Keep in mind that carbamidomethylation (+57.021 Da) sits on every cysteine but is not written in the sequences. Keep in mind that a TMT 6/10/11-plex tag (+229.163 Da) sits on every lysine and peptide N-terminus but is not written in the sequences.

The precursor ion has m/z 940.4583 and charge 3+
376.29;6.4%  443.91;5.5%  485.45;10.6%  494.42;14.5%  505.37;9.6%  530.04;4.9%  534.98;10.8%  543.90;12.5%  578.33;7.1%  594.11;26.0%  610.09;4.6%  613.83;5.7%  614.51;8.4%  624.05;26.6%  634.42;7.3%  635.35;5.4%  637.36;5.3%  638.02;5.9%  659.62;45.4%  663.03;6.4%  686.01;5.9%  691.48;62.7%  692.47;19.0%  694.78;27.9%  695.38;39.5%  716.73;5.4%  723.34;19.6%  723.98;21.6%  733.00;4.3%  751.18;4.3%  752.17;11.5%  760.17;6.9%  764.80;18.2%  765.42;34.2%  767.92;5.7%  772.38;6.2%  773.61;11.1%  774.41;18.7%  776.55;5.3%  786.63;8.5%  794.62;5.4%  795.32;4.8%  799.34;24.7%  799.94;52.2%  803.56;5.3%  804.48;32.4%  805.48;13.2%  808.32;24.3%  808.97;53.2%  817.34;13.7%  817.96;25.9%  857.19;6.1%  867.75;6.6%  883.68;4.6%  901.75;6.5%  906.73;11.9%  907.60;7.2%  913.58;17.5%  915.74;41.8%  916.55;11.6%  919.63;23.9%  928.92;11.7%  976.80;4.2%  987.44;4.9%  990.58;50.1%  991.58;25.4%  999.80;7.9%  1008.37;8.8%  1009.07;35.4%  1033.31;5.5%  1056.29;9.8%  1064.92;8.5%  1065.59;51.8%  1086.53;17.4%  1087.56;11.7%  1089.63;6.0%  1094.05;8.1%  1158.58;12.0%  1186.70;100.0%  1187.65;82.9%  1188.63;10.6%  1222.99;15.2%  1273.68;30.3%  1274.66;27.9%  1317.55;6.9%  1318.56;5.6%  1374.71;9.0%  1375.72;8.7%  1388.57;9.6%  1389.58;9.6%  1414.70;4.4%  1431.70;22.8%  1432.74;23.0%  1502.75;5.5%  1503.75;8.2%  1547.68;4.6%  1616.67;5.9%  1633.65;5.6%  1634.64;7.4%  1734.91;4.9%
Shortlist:
- EM(ox)EHNTVCAAGTSPVGEIGEEK (99%)
Mods: oxidation on M2
Formula: C111[13C]8H193N29[15N]2O43S2
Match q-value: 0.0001
From protein: Protein SON (SON, P18583)
Order taken from the database: E1-E3, G16-E17
Annotated peaks: y1 376.29, y2 505.37, y3 634.42, y4 691.48, y5 804.48, y7 990.58, y8 1089.63, y9 1186.70, y9²⁺ 594.11, y10 1273.68, y10²⁺ 637.36, y11 1374.71, y12 1431.70, y13 1502.75, y13²⁺ 752.17, y15²⁺ 867.75, b3 635.35, b4 772.38, b5²⁺ 443.91, b6 987.44, b6²⁺ 494.42, b7 1086.53, b7²⁺ 543.90, b8²⁺ 624.05, b9 1317.55, b9²⁺ 659.62, b10 1388.57, b10²⁺ 694.78, b11²⁺ 723.34, b13 1633.65, b13²⁺ 817.34, b15²⁺ 915.74, b17²⁺ 1008.37, b18²⁺ 1064.92, b13-NH3 1616.67, y4 M+1 692.47, y5 M+1 805.48, y7 M+1 991.58, b7 M+1 1087.56, y9 M+1 1187.65, y10 M+1 1274.66, b9 M+1 1318.56, y11 M+1 1375.72, b10 M+1 1389.58, y12 M+1 1432.74

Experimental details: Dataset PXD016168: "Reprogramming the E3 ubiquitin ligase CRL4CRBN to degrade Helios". This one is from Homo sapiens. Experimental condition: run type: fraction series; strain: Jurkat; material: cells; health: T-cell acute lymphoblastic leukemia cell line; time: 4 hours; tmt channels: vehicle (DMSO) x3, ALV1 1 µM, ALV2 1 µM; fraction: 6. Protease for the digest: trypsin. Acquired on Orbitrap Fusion Lumos with CID. Expect fragment mass errors of up to 0.5 m/z.